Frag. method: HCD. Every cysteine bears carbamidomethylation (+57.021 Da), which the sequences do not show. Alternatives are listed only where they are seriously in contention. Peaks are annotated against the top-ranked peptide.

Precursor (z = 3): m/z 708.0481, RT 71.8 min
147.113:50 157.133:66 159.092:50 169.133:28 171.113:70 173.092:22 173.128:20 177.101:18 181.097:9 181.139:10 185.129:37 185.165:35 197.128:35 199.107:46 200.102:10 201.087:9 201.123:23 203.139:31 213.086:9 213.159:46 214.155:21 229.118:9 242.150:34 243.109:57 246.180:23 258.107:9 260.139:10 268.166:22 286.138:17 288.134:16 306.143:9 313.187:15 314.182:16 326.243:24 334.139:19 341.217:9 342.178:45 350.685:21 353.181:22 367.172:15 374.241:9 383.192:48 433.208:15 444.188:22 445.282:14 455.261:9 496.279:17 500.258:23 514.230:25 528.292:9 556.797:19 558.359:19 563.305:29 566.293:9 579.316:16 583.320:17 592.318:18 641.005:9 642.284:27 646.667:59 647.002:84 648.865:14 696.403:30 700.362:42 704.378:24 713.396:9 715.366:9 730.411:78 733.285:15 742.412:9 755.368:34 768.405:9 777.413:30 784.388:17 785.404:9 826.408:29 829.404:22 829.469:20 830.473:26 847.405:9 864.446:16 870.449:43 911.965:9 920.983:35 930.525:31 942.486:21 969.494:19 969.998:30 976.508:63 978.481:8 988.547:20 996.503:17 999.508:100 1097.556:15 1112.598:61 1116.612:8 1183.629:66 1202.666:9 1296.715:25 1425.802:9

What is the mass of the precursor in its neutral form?
2121.122 Da, which is the difference m/z − 1.00728 multiplied by 3.

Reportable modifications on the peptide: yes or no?
No, there is none to report.

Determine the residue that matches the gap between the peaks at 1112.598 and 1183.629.
Observed difference: 71.031. Matching residue: alanine (A). Residue mass: 71.037.

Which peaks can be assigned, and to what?
147.113 y1+, 157.133 a2+, 159.092 immonium W, 185.129 b2+, 242.150 internal ALG, 246.180 y2+, 313.187 internal QLA, 350.685 y6++, 444.188 internal WEQ, 500.258 y9++, 514.230 internal PTWE, 556.797 y10++, 563.305 y5+, 583.320 y11-H2O++, 592.318 y11++, 642.284 internal PTWEQ, 646.667 y17+++, 647.002 y17+++ M+1, 648.865 y12++, 700.362 y6+, 704.378 y13-NH3++, 755.368 internal PTWEQL, 768.405 y14-H2O++, 777.413 y14++, 826.408 b7+, 829.404 y7+, 870.449 y15++, 911.965 y16-H2O++, 920.983 y16++, 942.486 y8+, 969.494 y17++, 969.998 y17++ M+1, 996.503 y18-NH3++, 999.508 y9+, 1112.598 y10+, 1183.629 y11+, 1296.715 y12+

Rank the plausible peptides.
1) LAPTWEQLALGLEHSETVK, probability 0.99